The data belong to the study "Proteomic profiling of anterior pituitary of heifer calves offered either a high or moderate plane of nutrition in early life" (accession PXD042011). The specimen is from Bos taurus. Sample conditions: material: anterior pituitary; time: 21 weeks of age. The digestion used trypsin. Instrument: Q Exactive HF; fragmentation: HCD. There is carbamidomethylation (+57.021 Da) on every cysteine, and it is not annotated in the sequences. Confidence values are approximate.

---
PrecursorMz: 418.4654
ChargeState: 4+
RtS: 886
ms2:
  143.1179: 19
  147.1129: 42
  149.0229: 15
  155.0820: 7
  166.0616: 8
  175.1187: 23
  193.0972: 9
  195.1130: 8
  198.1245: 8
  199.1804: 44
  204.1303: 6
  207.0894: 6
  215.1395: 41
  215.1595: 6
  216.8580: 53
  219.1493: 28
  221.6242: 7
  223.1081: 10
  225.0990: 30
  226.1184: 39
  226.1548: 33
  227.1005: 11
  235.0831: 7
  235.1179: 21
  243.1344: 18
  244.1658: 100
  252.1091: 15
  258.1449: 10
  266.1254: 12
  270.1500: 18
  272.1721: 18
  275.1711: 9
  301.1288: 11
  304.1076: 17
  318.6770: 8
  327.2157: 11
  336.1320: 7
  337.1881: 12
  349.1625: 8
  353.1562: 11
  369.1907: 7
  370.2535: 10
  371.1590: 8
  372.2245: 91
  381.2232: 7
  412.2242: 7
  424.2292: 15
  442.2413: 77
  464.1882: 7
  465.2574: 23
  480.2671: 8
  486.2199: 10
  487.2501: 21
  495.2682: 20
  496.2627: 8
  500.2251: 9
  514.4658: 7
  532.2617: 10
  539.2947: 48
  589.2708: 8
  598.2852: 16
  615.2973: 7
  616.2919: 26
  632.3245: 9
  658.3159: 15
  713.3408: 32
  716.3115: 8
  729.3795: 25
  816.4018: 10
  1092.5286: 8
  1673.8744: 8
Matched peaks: {"y1": 147.11, "y2": 244.17, "y3": 381.22, "y4": 495.27, "y5": 632.32, "y6": 729.38, "y7": 816.40, "y11^2": 658.32, "y2-H2O": 226.15, "y5-NH3": 615.30, "a2": 199.18, "internal-PHN": 349.16, "internal-SHQ": 353.16, "internal-PHNH": 486.22, "internal-SHQF": 500.23}
Putative peptide: ILESHQFSPHNHPK [98%]
PTMs: none
Chemical formula: C75H111N23O21
Calculated mass: 1669.8325 Da
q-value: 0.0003
Protein match: SIX1 protein (SIX1, Q08DI4)
Position in protein: 142-155
Species: Bos taurus
Observed mass: 1669.832 Da
Residues whose order the peaks leave open: I1-E3, S4-F7
Likely also present: GLRDPPEDPQK, 3+, precursor 417.88. Ions: y2 275.17, b3 327.22, y3 372.22, b4 442.24, y4 487.25, b5 539.29, y5 616.29, y6 713.34